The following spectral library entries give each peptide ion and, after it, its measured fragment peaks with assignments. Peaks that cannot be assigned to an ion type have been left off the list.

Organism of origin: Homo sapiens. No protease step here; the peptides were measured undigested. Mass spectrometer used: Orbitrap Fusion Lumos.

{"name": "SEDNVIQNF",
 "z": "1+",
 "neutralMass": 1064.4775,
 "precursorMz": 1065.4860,
 "data": [[120.0806, 72, "immonium F"], [166.0860, 130, "y1"], [186.1232, 93, "internal-NV-CO"], [189.0865, 93, "a2"], [202.0818, 46, "internal-DN-CO"], [214.1182, 100, "internal-NV"], [217.0815, 261, "b2"], [230.0766, 245, "internal-DN"], [242.1493, 208, "internal-IQ"], [243.1081, 84, "internal-QN"], [280.1286, 117, "y2"], [329.1445, 253, "internal-DNV"], [332.1076, 180, "b3"], [341.1085, 68, "internal-EDN-H2O"], [356.1916, 44, "internal-IQN"], [359.1183, 83, "internal-EDN"], [390.1760, 268, "y3-H2O"], [408.1868, 67, "y3"], [418.1560, 75, "a4"], [428.1400, 134, "b4-H2O"], [429.1237, 177, "b4-NH3"], [442.2293, 51, "internal-DNVI"], [446.1503, 506, "b4"], [458.1880, 61, "internal-EDNV"], [517.2240, 406, "a5"], [527.2085, 180, "b5-H2O"], [528.1923, 451, "b5-NH3"], [545.2191, 1000, "b5"], [641.2764, 94, "b6-NH3"], [658.3034, 91, "b6"]]}
Probability: 99%

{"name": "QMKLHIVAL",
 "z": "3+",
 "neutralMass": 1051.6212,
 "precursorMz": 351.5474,
 "data": [[110.0713, 114, "immonium H"], [132.1018, 435, "y1"], [243.0788, 58, "b2-NH3"], [251.1496, 95, "b4++"], [310.6696, 199, "b5-H2O++"], [364.2334, 63, "internal-LHI"], [379.2425, 90, "internal-KLH"], [483.2735, 48, "b4-H2O"], [492.3282, 143, "internal-KLHI"], [610.3455, 70, "a5"], [620.3305, 102, "b5-H2O"], [621.3161, 1000, "b5-NH3"], [638.3434, 356, "b5"], [723.4305, 369, "a6"], [733.4147, 671, "b6-H2O"], [734.4026, 206, "b6-NH3"], [751.4231, 103, "b6"], [832.4828, 196, "b7-H2O"], [903.5217, 72, "b8-H2O"]]}
Probability: 99%

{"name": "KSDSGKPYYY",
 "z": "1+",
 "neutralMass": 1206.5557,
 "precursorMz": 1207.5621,
 "data": [[186.1234, 13, "internal-GK"], [261.1227, 15, "internal-PY"], [273.1552, 11, "internal-SGK"], [331.1606, 25, "b3"], [345.1441, 11, "y2"], [418.1918, 13, "b4"], [424.1856, 20, "internal-PYY"], [457.2033, 21, "b5-H2O"], [475.2137, 51, "b5"], [585.2978, 40, "b6-H2O"], [586.2827, 18, "b6-NH3"], [603.3090, 1000, "b6"], [605.2594, 89, "y4"], [700.3611, 33, "b7"], [733.3553, 44, "y5"], [790.3771, 38, "y6"], [845.4149, 10, "b8-H2O"], [863.4250, 188, "b8"], [877.4078, 173, "y7"], [992.4366, 47, "y8"], [998.4916, 20, "a9"], [1008.4805, 18, "b9-H2O"], [1026.4875, 469, "b9"], [1079.4667, 98, "y9"], [1189.5521, 199, "parent-H2O"], [1190.5360, 31, "parent-NH3"]]}
Probability: 99%

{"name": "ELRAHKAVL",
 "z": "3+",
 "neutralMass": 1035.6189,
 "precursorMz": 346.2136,
 "data": [[110.0712, 46, "immonium H"], [132.1018, 217, "y1"], [143.1177, 48, "internal-AV-CO"], [171.1124, 12, "internal-AV"], [200.1388, 12, "internal-KA"], [215.1387, 35, "a2"], [225.1229, 14, "b2-H2O"], [231.1695, 14, "y2"], [381.2236, 83, "b3-H2O"], [430.2998, 16, "y4"], [452.2600, 36, "b4-H2O"], [470.2717, 13, "b4"], [478.2888, 26, "internal-LRAH"], [579.3341, 93, "a5"], [589.3193, 261, "b5-H2O"], [607.3305, 132, "b5"], [717.4156, 479, "b6-H2O"], [735.4240, 232, "b6"], [788.4494, 1000, "b7-H2O"], [806.4611, 372, "b7"], [877.5338, 55, "a8"], [887.5186, 120, "b8-H2O"], [905.5287, 70, "b8"], [907.5798, 24, "y8"]]}
Probability: 99%

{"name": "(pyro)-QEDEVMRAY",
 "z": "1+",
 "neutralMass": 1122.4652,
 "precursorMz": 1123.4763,
 "data": [[102.0549, 30, "immonium E"], [104.0529, 23, "immonium M"], [112.0869, 31, "immonium R-NH3"], [201.1227, 24, "internal-EV-CO"], [203.1208, 28, "internal-VM-CO"], [229.1177, 21, "internal-EV"], [231.1158, 37, "internal-VM"], [241.0812, 46, "b2"], [245.0762, 469, "internal-ED"], [253.1175, 33, "y2"], [288.1481, 25, "internal-MR"], [344.1443, 116, "internal-DEV"], [356.1079, 302, "b3"], [387.2159, 23, "internal-VMR"], [409.2183, 95, "y3"], [457.1554, 175, "a4"], [467.1396, 117, "b4-H2O"], [485.1503, 867, "b4"], [516.2578, 55, "internal-EVMR"], [523.2321, 82, "y4-NH3"], [540.2580, 92, "y4"], [556.2233, 222, "a5"], [566.2083, 91, "b5-H2O"], [584.2184, 472, "b5"], [639.3272, 359, "y5"], [715.2571, 37, "b6"], [750.3592, 61, "y6-H2O"], [768.3694, 1000, "y6"], [843.3643, 121, "a7"], [865.3855, 23, "y7-H2O"], [866.3667, 50, "y7-NH3"], [871.3598, 481, "b7"], [883.3962, 218, "y7"], [914.4020, 210, "a8"], [925.3679, 29, "b8-NH3"], [942.3956, 106, "b8"], [1105.4579, 77, "parent-H2O"]]}
Probability: 99%